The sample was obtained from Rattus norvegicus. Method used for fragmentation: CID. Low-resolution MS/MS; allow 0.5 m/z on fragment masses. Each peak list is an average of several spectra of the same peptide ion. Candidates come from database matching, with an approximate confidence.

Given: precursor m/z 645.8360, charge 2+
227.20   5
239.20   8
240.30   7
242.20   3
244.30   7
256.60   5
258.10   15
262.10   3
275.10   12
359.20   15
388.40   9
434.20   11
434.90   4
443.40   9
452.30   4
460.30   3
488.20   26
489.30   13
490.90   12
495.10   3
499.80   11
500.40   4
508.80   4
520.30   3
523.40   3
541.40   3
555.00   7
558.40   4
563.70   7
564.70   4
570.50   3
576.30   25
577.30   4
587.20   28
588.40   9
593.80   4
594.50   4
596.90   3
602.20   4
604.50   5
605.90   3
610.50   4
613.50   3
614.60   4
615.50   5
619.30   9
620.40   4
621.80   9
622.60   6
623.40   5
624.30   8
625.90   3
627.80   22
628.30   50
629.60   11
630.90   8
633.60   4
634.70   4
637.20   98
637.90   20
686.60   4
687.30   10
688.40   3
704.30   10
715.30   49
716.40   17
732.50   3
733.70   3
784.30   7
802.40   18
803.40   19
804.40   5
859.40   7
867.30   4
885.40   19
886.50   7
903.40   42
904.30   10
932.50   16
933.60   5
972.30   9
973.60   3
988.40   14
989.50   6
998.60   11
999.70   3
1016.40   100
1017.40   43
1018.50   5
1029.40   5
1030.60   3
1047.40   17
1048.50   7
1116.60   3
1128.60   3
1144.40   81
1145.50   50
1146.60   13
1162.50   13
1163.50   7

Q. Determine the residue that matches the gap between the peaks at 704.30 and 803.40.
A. Delta = 99.10; match: valine (V) (residue mass 99.07).

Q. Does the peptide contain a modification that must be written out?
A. No, none to report.

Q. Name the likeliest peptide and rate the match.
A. SRDEVQSTLQK, 0.99

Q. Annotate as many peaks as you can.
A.
* 258.10 = y2-NH3
* 275.10 = y2
* 359.20 = b3
* 488.20 = b4
* 489.30 = y4
* 576.30 = y5
* 577.30 = y5 isotope
* 587.20 = b5
* 637.20 = p-H2O++
* 687.30 = y6-NH3 or a6
* 704.30 = y6
* 715.30 = b6
* 716.40 = b6 isotope
* 784.30 = b7-H2O
* 802.40 = b7
* 803.40 = y7
* 804.40 = y7 isotope
* 885.40 = b8-H2O
* 903.40 = b8
* 904.30 = b8 isotope
* 932.50 = y8
* 933.60 = y8 isotope
* 1016.40 = b9
* 1017.40 = b9 isotope
* 1029.40 = y9-H2O
* 1030.60 = y9-H2O isotope
* 1047.40 = y9
* 1048.50 = y9 isotope
* 1144.40 = b10
* 1145.50 = b10 isotope

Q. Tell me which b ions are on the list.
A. b3, b4, b5, b6, b7, b8, b9 and b10.

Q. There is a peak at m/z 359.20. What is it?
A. At m/z 359.20 the ion is b3, which denotes the first 3 residues (SRD), charge 1+.

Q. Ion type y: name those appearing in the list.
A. y2, y4, y5, y6, y7, y8 and y9.

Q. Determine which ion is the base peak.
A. m/z 1016.40 is labelled b9, which refers to the first 9 residues (SRDEVQSTL), charge 1+.